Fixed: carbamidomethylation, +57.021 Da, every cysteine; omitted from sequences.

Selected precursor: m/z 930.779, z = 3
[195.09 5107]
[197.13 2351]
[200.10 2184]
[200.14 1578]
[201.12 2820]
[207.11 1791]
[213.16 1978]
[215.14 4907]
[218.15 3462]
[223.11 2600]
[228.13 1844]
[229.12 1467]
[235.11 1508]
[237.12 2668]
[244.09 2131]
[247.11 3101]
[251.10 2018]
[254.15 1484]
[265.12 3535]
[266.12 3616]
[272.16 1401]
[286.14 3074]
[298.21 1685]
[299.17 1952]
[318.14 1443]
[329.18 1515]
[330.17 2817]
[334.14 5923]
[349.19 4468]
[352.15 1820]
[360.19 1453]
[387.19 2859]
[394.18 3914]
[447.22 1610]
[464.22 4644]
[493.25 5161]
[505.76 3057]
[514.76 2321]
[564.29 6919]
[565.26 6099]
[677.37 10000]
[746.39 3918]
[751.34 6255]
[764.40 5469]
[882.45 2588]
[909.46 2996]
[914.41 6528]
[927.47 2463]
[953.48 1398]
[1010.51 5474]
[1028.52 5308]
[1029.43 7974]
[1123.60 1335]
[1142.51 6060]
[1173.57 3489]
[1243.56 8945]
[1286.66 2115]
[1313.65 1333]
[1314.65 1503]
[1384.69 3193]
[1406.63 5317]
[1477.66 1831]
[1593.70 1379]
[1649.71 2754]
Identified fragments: 218.15 -> y2, 349.19 -> y3, 464.22 -> y4, 565.26 -> y5, 751.34 -> y6, 914.41 -> y7, 1029.43 -> y8, 1142.51 -> y9, 1243.56 -> y10, 1406.63 -> y11, 1477.66 -> y12, 1649.71 -> y14, 195.09 -> b2, 266.12 -> b3, 394.18 -> b4, 493.25 -> b5, 564.29 -> b6, 677.37 -> b7, 764.40 -> b8, 927.47 -> b9, 1028.52 -> b10, 514.76 -> b10++, 1313.65 -> b13, 1384.69 -> b14, 200.14 -> y2-H2O, 201.12 -> y2-NH3, 746.39 -> b8-H2O, 909.46 -> b9-H2O, 1010.51 -> b10-H2O, 505.76 -> b10-H2O++, 1123.60 -> b11-H2O, 197.13 -> internal TL-H2O, 200.10 -> internal AQ, 207.11 -> internal AY-CO, 215.14 -> internal TL, 223.11 -> internal SY-CO, 228.13 -> internal QV, 229.12 -> internal LD, 235.11 -> internal AY, 237.12 -> internal YT-CO, 244.09 -> internal GDA, 247.11 -> internal YT-H2O, 251.10 -> internal SY, 254.15 -> internal ALS-H2O, 265.12 -> internal YT, 272.16 -> internal ALS, 286.14 -> internal LGD, 299.17 -> internal AQV, 330.17 -> internal TLD, 334.14 -> internal SYT-H2O, 352.15 -> internal SYT, 387.19 -> internal TLGD, 1314.65 -> b13 isotope
Proposed peptide: GHAQVALSYTLGDAYTLDYWTDMAK (0.99)
Mods: none; Chemical formula: C126H184N30O40S; Share of listed intensity explained: 90%; Cleavages seen: 21 of 24; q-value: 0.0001; Protein: Conserved carboxylase domain protein (RIL182_02104, C7GDI5); Taxon: Roseburia intestinalis; Order not shown by the fragments: G1-H2, G12-D13, A24-K25

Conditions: Species sampled: Roseburia intestinalis L1-82. Sample conditions: strain: L1-82; genome: PRJNA30005; medium: YCFA with 0.5% glucose; time: mid-exponential phase. The proteins were cleaved with trypsin. Precursors were fragmented using HCD; instrument: Q Exactive.